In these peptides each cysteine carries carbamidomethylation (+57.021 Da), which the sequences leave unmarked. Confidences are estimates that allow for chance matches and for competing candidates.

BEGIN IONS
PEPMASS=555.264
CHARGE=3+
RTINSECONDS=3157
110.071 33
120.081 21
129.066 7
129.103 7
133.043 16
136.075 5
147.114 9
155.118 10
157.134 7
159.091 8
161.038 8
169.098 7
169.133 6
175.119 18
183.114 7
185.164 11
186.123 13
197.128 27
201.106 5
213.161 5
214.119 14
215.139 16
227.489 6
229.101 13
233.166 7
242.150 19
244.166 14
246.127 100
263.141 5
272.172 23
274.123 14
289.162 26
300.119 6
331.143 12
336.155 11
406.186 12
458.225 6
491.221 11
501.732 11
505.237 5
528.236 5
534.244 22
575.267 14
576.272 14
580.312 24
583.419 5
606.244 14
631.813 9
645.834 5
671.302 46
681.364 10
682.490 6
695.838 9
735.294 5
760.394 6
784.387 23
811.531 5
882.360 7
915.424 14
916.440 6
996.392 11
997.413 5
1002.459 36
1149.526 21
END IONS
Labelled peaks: 175.119 (y1 +R) | 406.186 (y3 +AC) | 534.244 (y4 +Q) | 671.302 (y5 +H) | 336.155 (y5^2) | 784.387 (y6 +L) | 915.424 (y7 +M) | 1002.459 (y8 +S) | 501.732 (y8^2) | 1149.526 (y9 +F) | 575.267 (y9^2) | 631.813 (y10^2 +L) | 695.838 (y12^2 +GA) | 274.123 (b2 +CL) | 331.143 (b3 +G) | 133.043 (a1) | 246.127 (a2) | 129.066 (int GA) | 242.150 (int LGA) | 110.071 (Imm-H) | 120.081 (Imm-F)
Top hit: CLGALFSMLHQACR [confident, 99%]
Modified residues: only the fixed ones | Elemental formula: C70H114N22O19S3 | Cleavages seen: 11 of 13 | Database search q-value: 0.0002 | From protein: Cytoplasmic dynein 1 heavy chain 1 (DYNC1H1, E1BDX8) | Protein positions: 2479-2492 | Neutral mass: 1662.770 Da | Stretches of unproven order: C1-L2, A12-C13

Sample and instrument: The sample derives from Bos taurus. The sample: strain: Holstein; material: rumen epithelium. Protease used: trypsin. Instrument used: Q Exactive HF. Fragmentation used: HCD.